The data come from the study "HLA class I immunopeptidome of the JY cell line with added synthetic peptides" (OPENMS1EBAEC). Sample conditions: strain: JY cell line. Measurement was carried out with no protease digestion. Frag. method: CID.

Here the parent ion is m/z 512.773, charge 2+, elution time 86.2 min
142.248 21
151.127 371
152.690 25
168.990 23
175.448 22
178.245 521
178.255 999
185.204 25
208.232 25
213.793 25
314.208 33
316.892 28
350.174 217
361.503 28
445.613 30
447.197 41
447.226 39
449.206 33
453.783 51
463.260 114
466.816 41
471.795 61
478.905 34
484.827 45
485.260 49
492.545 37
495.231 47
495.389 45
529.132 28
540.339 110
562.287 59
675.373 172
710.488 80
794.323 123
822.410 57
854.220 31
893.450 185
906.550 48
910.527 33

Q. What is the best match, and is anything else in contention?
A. YLGDLIM[Oxidation]AL
Confidence: 99%

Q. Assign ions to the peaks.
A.
y3: 350.17
b8: 893.45
b6: 675.37
y4: 463.26
b5: 562.29
b7: 822.41
b4: 449.21

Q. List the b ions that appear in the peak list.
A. b4, b5, b6, b7 and b8.

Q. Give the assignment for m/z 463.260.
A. m/z 463.260 is assigned as y4, that is, the last 4 residues (IMAL), charge 1+.